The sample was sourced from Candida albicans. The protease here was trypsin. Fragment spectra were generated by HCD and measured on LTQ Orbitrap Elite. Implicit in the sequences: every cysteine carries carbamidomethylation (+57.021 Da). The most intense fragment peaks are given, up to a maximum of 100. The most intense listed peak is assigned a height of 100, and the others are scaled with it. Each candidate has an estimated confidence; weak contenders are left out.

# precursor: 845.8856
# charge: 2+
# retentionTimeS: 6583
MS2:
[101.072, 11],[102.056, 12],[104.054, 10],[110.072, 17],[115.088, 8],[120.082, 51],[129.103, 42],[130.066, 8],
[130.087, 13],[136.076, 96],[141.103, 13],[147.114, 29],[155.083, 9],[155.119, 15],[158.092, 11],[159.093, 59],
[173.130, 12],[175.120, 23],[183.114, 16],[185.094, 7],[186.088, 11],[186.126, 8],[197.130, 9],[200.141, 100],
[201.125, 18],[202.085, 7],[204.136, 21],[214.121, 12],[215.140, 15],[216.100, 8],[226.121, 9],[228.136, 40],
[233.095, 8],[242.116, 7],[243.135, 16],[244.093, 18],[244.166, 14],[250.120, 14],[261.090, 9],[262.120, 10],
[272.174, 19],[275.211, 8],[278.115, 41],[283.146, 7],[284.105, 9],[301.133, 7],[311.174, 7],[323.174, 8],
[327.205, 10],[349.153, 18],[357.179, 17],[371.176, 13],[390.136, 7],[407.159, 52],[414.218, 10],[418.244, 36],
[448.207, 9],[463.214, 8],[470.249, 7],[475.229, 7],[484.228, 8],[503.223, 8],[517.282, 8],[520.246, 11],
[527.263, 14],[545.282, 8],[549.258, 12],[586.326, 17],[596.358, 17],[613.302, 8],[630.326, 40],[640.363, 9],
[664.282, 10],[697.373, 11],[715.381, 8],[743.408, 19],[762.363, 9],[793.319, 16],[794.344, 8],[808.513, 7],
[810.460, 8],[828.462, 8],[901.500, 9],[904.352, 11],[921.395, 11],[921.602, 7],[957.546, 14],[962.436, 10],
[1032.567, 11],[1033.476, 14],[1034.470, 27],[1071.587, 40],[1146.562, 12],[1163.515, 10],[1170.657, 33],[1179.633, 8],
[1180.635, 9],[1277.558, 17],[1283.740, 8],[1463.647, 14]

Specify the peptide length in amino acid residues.
A total of 14 residues.

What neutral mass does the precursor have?
The m/z less the proton mass (1.00728), all multiplied by 2, is 1689.757 Da.

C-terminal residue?
Lysine, i.e. K.

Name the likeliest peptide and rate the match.
NIWNELQEDTEDGK
Assignment confidence: confident

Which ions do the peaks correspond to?
ion	m/z
y1	147.114
y2	204.136
y4	448.207
y5	549.258
y6	664.282
y7	793.319
y9	1034.470
y10	1163.515
y11	1277.558
y12	1463.647
b2	228.136
b3	414.218
y1-H2O	129.103
y1-NH3	130.087
y2-H2O	186.126
y8-NH3	904.352
a2	200.141
internal-NEL	357.179
Q immonium	101.072
E immonium	102.056
W immonium	159.093
Probable second peptide in the scan: YNEIVNLTLPDGSVR, 2+, precursor 845.45. Ions: y1 175.120, b2 278.115, b3 407.159, y4 418.244, b4 520.246, y6 630.326, y7 743.408, y9 957.546, y10 1071.587, y11 1170.657, y12 1283.740